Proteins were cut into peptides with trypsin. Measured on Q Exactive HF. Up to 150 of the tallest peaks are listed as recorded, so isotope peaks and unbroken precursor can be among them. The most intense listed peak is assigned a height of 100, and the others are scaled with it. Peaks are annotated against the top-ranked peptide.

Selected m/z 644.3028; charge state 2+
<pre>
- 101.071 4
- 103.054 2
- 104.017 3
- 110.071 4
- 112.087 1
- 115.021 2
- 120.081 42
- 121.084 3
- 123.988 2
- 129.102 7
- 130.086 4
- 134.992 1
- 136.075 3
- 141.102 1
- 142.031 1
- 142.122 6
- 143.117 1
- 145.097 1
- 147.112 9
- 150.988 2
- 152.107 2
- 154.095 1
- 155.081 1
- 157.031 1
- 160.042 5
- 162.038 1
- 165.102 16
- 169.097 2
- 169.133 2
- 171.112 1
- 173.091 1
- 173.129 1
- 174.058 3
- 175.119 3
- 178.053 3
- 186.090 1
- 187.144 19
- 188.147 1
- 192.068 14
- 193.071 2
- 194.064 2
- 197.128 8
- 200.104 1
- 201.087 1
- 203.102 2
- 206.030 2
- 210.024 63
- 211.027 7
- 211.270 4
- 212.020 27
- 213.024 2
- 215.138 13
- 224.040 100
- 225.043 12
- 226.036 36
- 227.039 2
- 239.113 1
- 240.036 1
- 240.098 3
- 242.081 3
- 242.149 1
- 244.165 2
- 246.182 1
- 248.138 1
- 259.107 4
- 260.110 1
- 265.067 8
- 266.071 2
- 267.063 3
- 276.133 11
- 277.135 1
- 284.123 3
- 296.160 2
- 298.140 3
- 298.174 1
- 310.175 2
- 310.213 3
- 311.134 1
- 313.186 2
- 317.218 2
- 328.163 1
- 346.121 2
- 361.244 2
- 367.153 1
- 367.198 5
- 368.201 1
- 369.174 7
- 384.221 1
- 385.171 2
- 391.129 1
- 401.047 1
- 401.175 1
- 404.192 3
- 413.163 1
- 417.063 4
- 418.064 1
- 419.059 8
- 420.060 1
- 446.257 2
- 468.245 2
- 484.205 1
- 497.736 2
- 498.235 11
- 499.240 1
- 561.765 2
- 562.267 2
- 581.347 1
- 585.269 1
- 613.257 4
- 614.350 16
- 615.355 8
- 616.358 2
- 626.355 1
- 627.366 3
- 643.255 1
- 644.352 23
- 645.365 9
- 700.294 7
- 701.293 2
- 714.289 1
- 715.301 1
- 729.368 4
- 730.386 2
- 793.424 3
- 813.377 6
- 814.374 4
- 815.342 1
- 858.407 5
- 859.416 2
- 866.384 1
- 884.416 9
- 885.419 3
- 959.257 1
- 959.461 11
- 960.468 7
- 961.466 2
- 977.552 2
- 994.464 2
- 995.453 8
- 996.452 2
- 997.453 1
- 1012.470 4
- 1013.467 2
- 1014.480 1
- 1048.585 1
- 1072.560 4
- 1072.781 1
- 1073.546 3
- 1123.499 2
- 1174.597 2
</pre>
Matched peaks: 147.112 (y1); 310.175 (y2); 367.198 (y3); 498.235 (y4); 613.257 (y5); 700.294 (y6); 813.377 (y7); 884.416 (y8); 1012.470 (y9); 276.133 (b2); 404.192 (b3); 129.102 (y1-H2O); 130.086 (y1-NH3); 994.464 (y9-H2O); 995.453 (y9-NH3); 497.736 (y9-H2O^2); 561.765 (y10-H2O^2); 259.107 (b2-NH3); 248.138 (a2); 313.186 (int. QAL); 328.163 (int. QQA); 391.129 (int. SDMG); 101.071 (immonium Q); 120.081 (immonium F); 136.075 (immonium Y); 121.084 (immonium F isotope); 260.110 (b2-NH3 isotope); 277.135 (b2 isotope); 368.201 (y3 isotope); 499.240 (y4 isotope); 562.267 (y10-H2O^2 isotope); 701.293 (y6 isotope); 814.374 (y7 isotope); 885.419 (y8 isotope); 996.452 (y9-NH3 isotope); 997.453 (y9-NH3 2nd isotope); 1013.467 (y9 isotope)
Possible sequences: {"FQQALSDMGYK": "99%"}
PTMs: none
Chemical formula: C57H86N14O18S
Monoisotopic mass: 1286.5965 Da
Bonds covered: 9 of 10
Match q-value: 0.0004